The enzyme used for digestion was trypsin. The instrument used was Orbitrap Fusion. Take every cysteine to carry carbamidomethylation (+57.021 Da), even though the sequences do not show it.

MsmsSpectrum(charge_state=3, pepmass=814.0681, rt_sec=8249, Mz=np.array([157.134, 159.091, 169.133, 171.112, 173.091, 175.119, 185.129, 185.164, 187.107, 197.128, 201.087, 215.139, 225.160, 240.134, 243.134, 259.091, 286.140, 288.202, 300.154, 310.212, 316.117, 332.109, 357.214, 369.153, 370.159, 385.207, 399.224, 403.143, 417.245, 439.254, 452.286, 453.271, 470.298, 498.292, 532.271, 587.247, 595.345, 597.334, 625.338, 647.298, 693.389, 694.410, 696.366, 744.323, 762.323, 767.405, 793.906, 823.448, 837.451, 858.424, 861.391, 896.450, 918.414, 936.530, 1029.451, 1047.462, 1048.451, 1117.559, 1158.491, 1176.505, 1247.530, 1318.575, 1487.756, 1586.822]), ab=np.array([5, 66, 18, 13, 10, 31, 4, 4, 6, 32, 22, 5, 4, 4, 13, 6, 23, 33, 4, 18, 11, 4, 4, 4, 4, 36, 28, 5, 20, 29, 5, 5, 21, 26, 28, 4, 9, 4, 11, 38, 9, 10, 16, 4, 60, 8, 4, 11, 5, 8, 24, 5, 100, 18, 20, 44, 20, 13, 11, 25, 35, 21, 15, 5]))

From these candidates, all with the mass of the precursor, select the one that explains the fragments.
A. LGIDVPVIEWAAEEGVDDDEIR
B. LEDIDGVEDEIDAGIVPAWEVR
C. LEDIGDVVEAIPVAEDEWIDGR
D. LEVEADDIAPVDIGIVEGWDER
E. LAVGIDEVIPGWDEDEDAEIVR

A
Count of matched b and y ions: 18 for A, 2 for B, 2 for C, 2 for D and 2 for E.

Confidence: confident, 99%
Peaks accounted for: 918.41: y8+, 159.09: imm(W), 762.32: y6+, 1047.46: y9+, 647.30: y5+, 385.21: int GIDV, 1247.53: y11+, 288.20: y2+, 197.13: int VP, 175.12: y1+, 439.25: int PVIE, 399.22: b4+, 532.27: y4+, 498.29: b5+, 1176.51: y10+, 861.39: y7+, 286.14: int GID, 201.09: int AE, 470.30: a5+, 1318.58: y12+, 1029.45: y9-H2O+, 417.25: y3+, 936.53: b9+, 310.21: int PVI, 169.13: int VP-CO, 696.37: int PVIEWA, 171.11: b2+, 243.13: int IE, 1158.49: y10-H2O+, 173.09: int AE-CO, 694.41: b7+, 595.35: b6+, 259.09: int EE, 215.14: int IE-CO, 744.32: y6-H2O+